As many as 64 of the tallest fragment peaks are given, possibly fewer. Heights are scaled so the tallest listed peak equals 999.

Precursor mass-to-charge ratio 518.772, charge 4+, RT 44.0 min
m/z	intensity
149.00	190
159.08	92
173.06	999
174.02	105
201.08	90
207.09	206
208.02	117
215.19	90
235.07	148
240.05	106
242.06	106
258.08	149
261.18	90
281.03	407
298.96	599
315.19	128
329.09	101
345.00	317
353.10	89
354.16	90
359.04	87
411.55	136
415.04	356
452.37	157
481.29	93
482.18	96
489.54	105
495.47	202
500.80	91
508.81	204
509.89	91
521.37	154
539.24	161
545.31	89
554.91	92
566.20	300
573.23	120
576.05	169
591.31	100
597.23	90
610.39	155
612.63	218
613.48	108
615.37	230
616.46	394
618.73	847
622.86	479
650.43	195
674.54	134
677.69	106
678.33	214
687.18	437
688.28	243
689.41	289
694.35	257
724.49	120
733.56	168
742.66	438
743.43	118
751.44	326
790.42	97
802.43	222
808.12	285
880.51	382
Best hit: SIQEIQELDK(+8)DDESLR(+10)K(+8) (confident, 99%)
Chemical formula: C67[13C]18H144N16[15N]8O34; Theoretical neutral mass: 2071.0643 Da; Intensity explained: 29%; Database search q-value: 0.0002; Protein match: Rho GDP-dissociation inhibitor 1 (ARHGDIA, P52565); Organism: Homo sapiens; Order not shown by the fragments: S1-I2, S14-K17
Peak labels:
m/z 173.06: a2
m/z 622.86: y10 2+
m/z 687.18: y11 2+
m/z 880.51: y7
m/z 751.44: y12 2+
m/z 566.20: y9 2+
m/z 808.12: y13 2+
m/z 508.81: y8 2+
m/z 650.43: y5
m/z 521.37: y4
m/z 329.09: b3
m/z 201.08: b2

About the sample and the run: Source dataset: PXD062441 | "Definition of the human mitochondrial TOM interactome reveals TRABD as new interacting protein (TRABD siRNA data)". The biological material was derived from Homo sapiens. The sample: strain: HEK293 Flp-In T-REx; material: whole cell lysate; medium: SILAC DMEM high glucose with 10% dialyzed FBS; time: 72 h after siRNA transfection; silac mix: TRABD siRNA versus non-targeting siRNA. Proteins were subjected to digestion with trypsin. Instrument used: Orbitrap Ascend. Fragmentation used: HCD. Fragment m/z values are accurate only to about 0.5.